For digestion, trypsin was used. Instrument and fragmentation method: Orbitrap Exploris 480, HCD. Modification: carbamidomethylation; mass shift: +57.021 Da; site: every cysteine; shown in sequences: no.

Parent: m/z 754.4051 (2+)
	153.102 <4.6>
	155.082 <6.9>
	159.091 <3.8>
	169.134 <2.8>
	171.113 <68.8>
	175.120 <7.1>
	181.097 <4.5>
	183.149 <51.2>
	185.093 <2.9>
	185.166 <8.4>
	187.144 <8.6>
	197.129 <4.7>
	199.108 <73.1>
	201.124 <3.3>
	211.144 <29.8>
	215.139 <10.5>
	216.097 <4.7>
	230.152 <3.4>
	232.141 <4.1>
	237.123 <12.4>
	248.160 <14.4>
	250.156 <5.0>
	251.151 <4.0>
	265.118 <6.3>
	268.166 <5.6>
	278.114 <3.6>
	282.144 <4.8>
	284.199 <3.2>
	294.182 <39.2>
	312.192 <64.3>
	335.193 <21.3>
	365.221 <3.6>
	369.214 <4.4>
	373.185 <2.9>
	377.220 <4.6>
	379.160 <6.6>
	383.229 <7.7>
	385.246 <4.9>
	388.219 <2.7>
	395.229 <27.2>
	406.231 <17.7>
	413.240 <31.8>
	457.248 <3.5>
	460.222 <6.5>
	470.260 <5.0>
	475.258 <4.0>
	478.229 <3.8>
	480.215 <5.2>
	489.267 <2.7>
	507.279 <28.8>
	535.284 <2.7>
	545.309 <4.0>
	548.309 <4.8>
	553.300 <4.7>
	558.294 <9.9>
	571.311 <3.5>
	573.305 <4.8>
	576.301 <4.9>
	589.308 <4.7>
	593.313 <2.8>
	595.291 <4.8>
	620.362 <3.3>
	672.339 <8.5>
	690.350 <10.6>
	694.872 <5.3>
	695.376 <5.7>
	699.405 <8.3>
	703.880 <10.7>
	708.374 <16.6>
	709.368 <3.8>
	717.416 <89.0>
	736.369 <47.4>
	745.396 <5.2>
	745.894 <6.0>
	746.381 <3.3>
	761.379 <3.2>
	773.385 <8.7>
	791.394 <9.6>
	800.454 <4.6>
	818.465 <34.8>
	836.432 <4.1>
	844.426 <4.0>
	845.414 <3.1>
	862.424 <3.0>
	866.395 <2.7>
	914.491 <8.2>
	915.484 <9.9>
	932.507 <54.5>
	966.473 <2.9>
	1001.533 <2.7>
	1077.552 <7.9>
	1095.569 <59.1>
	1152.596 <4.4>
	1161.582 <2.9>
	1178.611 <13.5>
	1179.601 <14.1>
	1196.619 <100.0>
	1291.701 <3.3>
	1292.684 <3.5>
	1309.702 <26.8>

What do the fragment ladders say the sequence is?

With m/z 754.4051 and charge 2+, the precursor has a neutral mass of 1506.796 Da.

y series, C-terminal end first, starting from the mass of water plus a proton (19.018):
y2 248.160: +229.142 = maybe K + T; order not shown
y3 335.193: +87.033 = S
y4 406.231: +71.038 = A
y5 507.279: +101.048 = T
y6 620.362: +113.083 = L/I
y7 717.416: +97.054 = P
y8 818.465: +101.049 = T
y9 932.507: +114.042 = N
y10 1095.569: +163.062 = Y
y11 1196.619: +101.050 = T
y12 1309.702: +113.083 = L/I
From the end of the y ladder to the whole peptide (MH+): 198.10 = maybe P + T; order not shown

Reading from the N-terminal end, the b series starts at a proton (1.007):
b2 199.108: +198.101 = maybe P + T; order not shown
b3 312.192: +113.084 = L/I
b4 413.240: +101.048 = T
b5 576.301: +163.061 = Y
b6 690.350: +114.049 = N
b7 791.394: +101.044 = T
b9 1001.533: +210.139 = maybe L/I + P; order not shown

Putting the steps together: [198.101 Da]LTYNTPLTAS[229.142 Da]. This is not a full sequence. I and L are not distinguished.

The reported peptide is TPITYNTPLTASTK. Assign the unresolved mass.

198.101: TP, 198.100 by calculation
229.142: TK, 229.143 by calculation
Whole peptide: calculated 1506.793 Da, measured 1506.796.

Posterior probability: 99%
Fragment annotation:
248.16,y2 +TK
335.19,y3 +S
406.23,y4 +A
507.28,y5 +T
620.36,y6 +L
717.42,y7 +P
818.47,y8 +T
932.51,y9 +N
1095.57,y10 +Y
1196.62,y11 +T
1309.70,y12 +I
703.88,y13^2 +P
199.11,b2 +TP
312.19,b3 +I
413.24,b4 +T
576.30,b5 +Y
690.35,b6 +N
791.39,b7 +T
1001.53,b9 +PL
230.15,y2-H2O
388.22,y4-H2O
489.27,y5-H2O
699.41,y7-H2O
800.45,y8-H2O
914.49,y9-H2O
915.48,y9-NH3
1077.55,y10-H2O
1178.61,y11-H2O
1179.60,y11-NH3
1291.70,y12-H2O
1292.68,y12-NH3
694.87,y13-H2O^2
181.10,b2-H2O
294.18,b3-H2O
395.23,b4-H2O
558.29,b5-H2O
672.34,b6-H2O
773.39,b7-H2O
171.11,a2
284.20,a3
385.25,a4
548.31,a5
745.40,precursor-H2O^2
745.89,precursor-NH3^2
183.15,int. PI-CO
187.14,int. IT-CO
197.13,int. IT-H2O
211.14,int. PI
215.14,int. IT
216.10,int. NT
237.12,int. TY-CO
265.12,int. TY
278.11,int. YN
379.16,int. TYN
383.23,int. PLTA
470.26,int. PLTAS
475.26,int. PITY
571.31,int. PLTAST
695.38,y13-H2O^2 isotope